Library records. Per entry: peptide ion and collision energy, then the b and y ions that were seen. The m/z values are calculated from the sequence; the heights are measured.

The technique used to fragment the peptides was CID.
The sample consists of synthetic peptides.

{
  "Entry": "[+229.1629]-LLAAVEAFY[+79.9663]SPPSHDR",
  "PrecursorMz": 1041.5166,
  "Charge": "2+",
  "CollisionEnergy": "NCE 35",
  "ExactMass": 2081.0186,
  "ions": [[343.25, 360, "b1"], [427.20, 80, "y3"], [456.34, 440, "b2"], [514.24, 70, "y4"], [519.71, 20, "y8(2+)"], [527.38, 550, "b3"], [593.24, 60, "y9(2+)"], [598.41, 810, "b4"], [611.29, 160, "y5"], [628.76, 50, "y10(2+)"], [693.28, 70, "y11(2+)"], [697.48, 670, "b5"], [708.34, 900, "y6"], [742.81, 120, "y12(2+)"], [778.33, 200, "y13(2+)"], [795.37, 470, "y7"], [813.85, 150, "y14(2+)"], [826.52, 930, "b6"], [870.39, 120, "y15(2+)"], [896.95, 170, "b14(2+)"], [897.56, 1000, "b7"], [954.46, 240, "b15(2+)"], [1044.63, 140, "b8"], [1185.47, 490, "y9"], [1256.51, 600, "y10"], [1287.66, 630, "b9"], [1374.69, 310, "b10"], [1385.55, 320, "y11"], [1471.74, 80, "b11"], [1484.62, 300, "y12"], [1555.66, 230, "y13"], [1568.80, 30, "b12"], [1626.69, 220, "y14"], [1655.83, 40, "b13"], [1739.78, 260, "y15"], [1792.89, 20, "b14"], [1907.91, 230, "b15"]]
}

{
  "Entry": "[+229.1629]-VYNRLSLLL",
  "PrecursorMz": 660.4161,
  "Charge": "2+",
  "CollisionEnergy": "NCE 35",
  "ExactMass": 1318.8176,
  "ions": [[245.19, 34, "y2"], [329.24, 101, "b1"], [381.73, 124, "b4(2+)"], [438.27, 22, "b5(2+)"], [481.78, 135, "b6(2+)"], [492.30, 45, "b2"], [538.33, 371, "b7(2+)"], [594.87, 1000, "b8(2+)"], [606.34, 56, "b3"], [714.49, 22, "y6"], [762.45, 22, "b4"], [828.53, 45, "y7"], [962.56, 22, "b6"], [991.59, 292, "y8"], [1075.65, 79, "b7"], [1188.73, 11, "b8"]]
}

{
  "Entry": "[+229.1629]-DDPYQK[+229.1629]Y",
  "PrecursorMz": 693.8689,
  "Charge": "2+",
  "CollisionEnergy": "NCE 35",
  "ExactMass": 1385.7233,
  "ions": [[345.20, 140, "b1"], [460.22, 930, "b2"], [539.34, 60, "y2"], [557.28, 10, "b3"], [603.33, 160, "b6(2+)"], [667.40, 40, "y3"], [720.34, 20, "b4"], [830.46, 20, "y4"], [848.40, 30, "b5"], [927.51, 1000, "y5"], [1042.54, 80, "y6"]]
}

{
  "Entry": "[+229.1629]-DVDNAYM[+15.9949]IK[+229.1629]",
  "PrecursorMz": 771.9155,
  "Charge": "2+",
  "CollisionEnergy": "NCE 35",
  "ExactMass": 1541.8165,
  "ions": [[345.20, 160, "b1"], [376.28, 300, "y1"], [444.27, 100, "b2"], [489.36, 90, "y2"], [559.29, 1000, "b3"], [599.82, 20, "y8(2+)"], [636.40, 70, "y3"], [673.34, 90, "b4"], [744.37, 140, "b5"], [799.46, 60, "y4"], [870.50, 170, "y5"], [907.44, 130, "b6"], [984.54, 590, "y6"], [1054.47, 100, "b7"], [1099.57, 130, "y7"], [1167.56, 150, "b8"], [1198.63, 50, "y8"]]
}

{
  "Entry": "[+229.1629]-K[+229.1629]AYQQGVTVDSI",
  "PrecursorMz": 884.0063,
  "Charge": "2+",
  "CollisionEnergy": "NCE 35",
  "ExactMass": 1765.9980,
  "ions": [[567.84, 160, "b6(2+)"], [587.43, 30, "b1"], [617.37, 280, "b7(2+)"], [658.47, 140, "b2"], [667.90, 300, "b8(2+)"], [717.43, 180, "b9(2+)"], [774.94, 1000, "b10(2+)"], [818.43, 330, "y8"], [821.53, 40, "b3"], [949.59, 50, "b4"], [1077.65, 50, "b5"], [1134.67, 20, "b6"], [1233.74, 110, "b7"], [1334.78, 10, "b8"]]
}

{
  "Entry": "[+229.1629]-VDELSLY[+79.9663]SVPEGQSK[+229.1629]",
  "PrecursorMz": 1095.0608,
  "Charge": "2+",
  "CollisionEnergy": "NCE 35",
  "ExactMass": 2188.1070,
  "ions": [[329.24, 10, "b1"], [376.28, 30, "y1"], [444.27, 200, "b2"], [463.31, 40, "y2"], [573.31, 150, "b3"], [591.37, 20, "y3"], [648.39, 150, "y4"], [686.39, 170, "b4"], [773.42, 90, "b5"], [777.43, 20, "y5"], [873.43, 40, "y13(2+)"], [874.48, 1000, "y6"], [886.51, 100, "b6"], [930.95, 20, "y14(2+)"], [973.55, 70, "y7"], [1060.58, 130, "y8"], [1129.54, 100, "b7"], [1216.57, 40, "b8"], [1303.61, 100, "y9"], [1315.64, 170, "b9"], [1416.70, 60, "y10"], [1503.73, 130, "y11"], [1541.73, 50, "b11"], [1598.76, 20, "b12"], [1616.81, 50, "y12"], [1726.81, 30, "b13"], [1745.86, 30, "y13"], [1860.88, 20, "y14"]]
}

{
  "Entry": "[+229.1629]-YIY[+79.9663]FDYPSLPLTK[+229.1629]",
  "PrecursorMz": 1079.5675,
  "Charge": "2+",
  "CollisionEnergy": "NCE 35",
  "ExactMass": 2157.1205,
  "ions": [[376.28, 150, "y1"], [393.23, 110, "b1"], [477.32, 130, "y2"], [506.32, 90, "b2"], [590.41, 10, "y3"], [687.46, 700, "y4"], [705.40, 20, "y10(2+)"], [749.35, 70, "b3"], [800.54, 90, "y5"], [826.91, 30, "y11(2+)"], [883.45, 40, "y12(2+)"], [887.58, 120, "y6"], [896.42, 100, "b4"], [984.63, 670, "y7"], [1011.44, 1000, "b5"], [1147.69, 770, "y8"], [1174.51, 570, "b6"], [1262.72, 70, "y9"], [1271.56, 30, "b7"], [1409.79, 70, "y10"], [1471.67, 70, "b9"], [1568.73, 10, "b10"], [1652.82, 40, "y11"], [1681.81, 20, "b11"], [1765.90, 70, "y12"]]
}

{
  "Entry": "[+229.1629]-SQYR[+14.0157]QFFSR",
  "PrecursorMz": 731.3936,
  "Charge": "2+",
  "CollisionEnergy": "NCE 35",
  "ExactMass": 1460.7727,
  "ions": [[262.15, 70, "y2"], [317.20, 130, "b1"], [389.72, 90, "b4(2+)"], [409.22, 90, "y3"], [427.74, 60, "y6(2+)"], [445.26, 260, "b2"], [453.75, 50, "b5(2+)"], [509.27, 40, "y7(2+)"], [527.29, 250, "b6(2+)"], [556.29, 270, "y4"], [573.30, 230, "y8(2+)"], [600.82, 500, "b7(2+)"], [608.32, 420, "b3"], [644.34, 1000, "b8(2+)"], [684.35, 630, "y5"], [778.44, 250, "b4"], [854.46, 60, "y6"], [906.50, 160, "b5"], [1017.53, 100, "y7"], [1053.57, 140, "b6"], [1145.59, 40, "y8"], [1200.64, 180, "b7"], [1287.67, 950, "b8"]]
}

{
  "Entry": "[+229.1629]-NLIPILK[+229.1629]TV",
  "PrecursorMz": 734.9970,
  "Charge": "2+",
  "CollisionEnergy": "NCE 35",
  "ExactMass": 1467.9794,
  "ions": [[344.21, 120, "b1"], [345.24, 20, "y4(2+)"], [457.30, 380, "b2"], [570.38, 650, "b3"], [576.39, 60, "y3"], [625.93, 180, "b7(2+)"], [667.43, 20, "b4"], [676.46, 130, "b8(2+)"], [689.48, 50, "y4"], [780.52, 30, "b5"], [802.56, 20, "y5"], [893.60, 30, "b6"], [899.61, 1000, "y6"], [1012.70, 140, "y7"], [1125.78, 50, "y8"]]
}